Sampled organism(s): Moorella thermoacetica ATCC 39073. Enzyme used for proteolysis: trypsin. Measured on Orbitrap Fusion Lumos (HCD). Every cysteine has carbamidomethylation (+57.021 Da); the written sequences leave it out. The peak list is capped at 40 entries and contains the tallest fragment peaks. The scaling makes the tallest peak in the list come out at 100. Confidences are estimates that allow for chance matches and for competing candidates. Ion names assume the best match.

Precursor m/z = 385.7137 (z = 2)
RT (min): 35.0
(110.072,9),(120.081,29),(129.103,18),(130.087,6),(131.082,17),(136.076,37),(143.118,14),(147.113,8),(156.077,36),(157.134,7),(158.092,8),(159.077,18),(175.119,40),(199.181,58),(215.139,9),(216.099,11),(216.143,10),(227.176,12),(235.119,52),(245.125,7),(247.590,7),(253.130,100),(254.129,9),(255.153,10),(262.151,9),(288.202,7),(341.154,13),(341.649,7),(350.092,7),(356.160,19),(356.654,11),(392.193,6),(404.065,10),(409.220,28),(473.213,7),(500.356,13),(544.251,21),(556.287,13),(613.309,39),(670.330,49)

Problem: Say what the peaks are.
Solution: y1 156.08, y2 253.13, y4 473.21, y5 544.25, b2 227.18, y2-18 235.12, a2 199.18, Imm-H 110.07, Imm-Y 136.08

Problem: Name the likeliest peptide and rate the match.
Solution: LLAGYPH
Confidence: highly likely

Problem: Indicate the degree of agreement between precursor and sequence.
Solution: The m/z calculates to 385.7134, so the error is +0.7 ppm.

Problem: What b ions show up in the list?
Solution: b2.

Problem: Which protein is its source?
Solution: 2,3-bisphosphoglycerate-independent phosphoglycerate mutase (gpmI, Q2RLT9), residues 39 to 45 (not unique: other genes encoding it, 1).

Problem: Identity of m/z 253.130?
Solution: The signal at m/z 253.130 is annotated y2: the last 2 residues (PH), charge 1+.